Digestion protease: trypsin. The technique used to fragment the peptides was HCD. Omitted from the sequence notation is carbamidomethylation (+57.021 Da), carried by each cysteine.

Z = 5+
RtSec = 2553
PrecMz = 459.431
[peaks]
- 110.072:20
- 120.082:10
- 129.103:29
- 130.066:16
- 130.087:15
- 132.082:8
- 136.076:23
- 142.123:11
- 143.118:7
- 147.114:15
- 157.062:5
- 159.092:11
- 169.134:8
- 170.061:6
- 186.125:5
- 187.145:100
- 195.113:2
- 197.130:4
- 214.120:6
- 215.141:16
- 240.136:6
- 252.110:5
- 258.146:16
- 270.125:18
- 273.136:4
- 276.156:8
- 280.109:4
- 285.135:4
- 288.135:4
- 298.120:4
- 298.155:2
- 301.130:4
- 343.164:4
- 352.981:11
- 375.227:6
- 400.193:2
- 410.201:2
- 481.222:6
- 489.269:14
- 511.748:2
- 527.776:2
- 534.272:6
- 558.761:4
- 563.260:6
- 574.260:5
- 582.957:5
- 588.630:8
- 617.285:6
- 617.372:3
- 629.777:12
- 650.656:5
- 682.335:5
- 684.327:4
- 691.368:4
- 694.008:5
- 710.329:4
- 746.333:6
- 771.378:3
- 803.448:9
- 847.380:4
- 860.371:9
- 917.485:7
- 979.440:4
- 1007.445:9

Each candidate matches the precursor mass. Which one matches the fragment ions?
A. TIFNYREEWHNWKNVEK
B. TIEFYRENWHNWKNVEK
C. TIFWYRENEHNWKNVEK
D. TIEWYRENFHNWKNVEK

Answer: D
Matched fragment ions of the b and y series: 9 for A, 10 for B, 9 for C and 12 for D.

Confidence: 99%
Assigned peaks: 187.15 a2, 129.10 y1-H2O, 136.08 imm(Y), 110.07 imm(H), 130.07 y2-NH3^2, 215.14 b2, 258.15 y2-H2O, 147.11 y1, 130.09 y1-NH3, 489.27 y4, 159.09 imm(W), 120.08 imm(F), 803.45 y6, 276.16 y2, 588.63 y13^3, 917.49 y7, 214.12 int(NV), 481.22 b7-NH3^2, 375.23 y3, 534.27 y12^3, 563.26 int(YREN), 252.11 int(HN), 186.13 int(NV-CO), 650.66 y14^3, 343.16 int(NVE), 285.14 int(FH), 273.14 int(NW-CO), 301.13 int(NW), 197.13 b2-H2O, 617.37 y5, 400.19 int(REN), 527.78 y8^2